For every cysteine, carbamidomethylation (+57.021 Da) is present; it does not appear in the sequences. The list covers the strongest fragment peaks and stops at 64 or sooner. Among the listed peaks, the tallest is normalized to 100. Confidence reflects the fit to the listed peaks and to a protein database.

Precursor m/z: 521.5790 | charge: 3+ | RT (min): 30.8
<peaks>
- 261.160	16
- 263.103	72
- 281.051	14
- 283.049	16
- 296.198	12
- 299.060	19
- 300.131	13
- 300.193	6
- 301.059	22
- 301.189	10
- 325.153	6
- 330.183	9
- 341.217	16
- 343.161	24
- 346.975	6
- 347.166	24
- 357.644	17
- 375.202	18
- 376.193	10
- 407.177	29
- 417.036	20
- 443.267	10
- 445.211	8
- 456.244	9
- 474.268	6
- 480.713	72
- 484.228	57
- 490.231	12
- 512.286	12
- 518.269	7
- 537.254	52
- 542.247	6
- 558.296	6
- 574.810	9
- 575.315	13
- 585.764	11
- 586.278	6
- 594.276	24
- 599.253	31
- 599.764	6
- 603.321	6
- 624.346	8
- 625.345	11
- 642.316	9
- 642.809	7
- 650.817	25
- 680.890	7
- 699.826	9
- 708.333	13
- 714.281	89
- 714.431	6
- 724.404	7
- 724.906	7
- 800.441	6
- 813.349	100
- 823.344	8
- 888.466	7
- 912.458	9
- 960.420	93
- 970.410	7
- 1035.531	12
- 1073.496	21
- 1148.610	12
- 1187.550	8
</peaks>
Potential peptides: {"FDLNLFVDDHGDR": 0.99}
Modifications: none
Chemical formula: C69H99N19O23
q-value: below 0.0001
Order not shown by the fragments: G11-R13
Explained peaks: internal-LF at 261.160 | b2+ at 263.103 | y5++ at 300.131 | internal-LNL at 341.217 | internal-DLN at 343.161 | y3+ at 347.166 | y6++ at 357.644 | internal-NLF at 375.202 | y7++ at 407.177 | internal-DLNL at 456.244 | internal-NLFV at 474.268 | y8++ at 480.713 | y4+ at 484.228 | b4+ at 490.231 | y9++ at 537.254 | y10-NH3++ at 585.764 | y10++ at 594.276 | y5+ at 599.253 | y11++ at 650.817 | y12-NH3++ at 699.826 | y12++ at 708.333 | y6+ at 714.281 | y7+ at 813.349 | y8+ at 960.420 | y9+ at 1073.496 | y10+ at 1187.550

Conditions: Sample: Myxococcus xanthus DK 1622. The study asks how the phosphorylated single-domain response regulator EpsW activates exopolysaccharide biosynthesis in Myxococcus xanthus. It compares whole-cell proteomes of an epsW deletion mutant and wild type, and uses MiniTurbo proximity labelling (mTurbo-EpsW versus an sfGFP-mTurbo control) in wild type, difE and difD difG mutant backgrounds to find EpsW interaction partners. The sample: strain: DK1622 background; material: cells. Peptides were produced with trypsin as the protease. Run on Orbitrap Exploris 480, fragmented with HCD.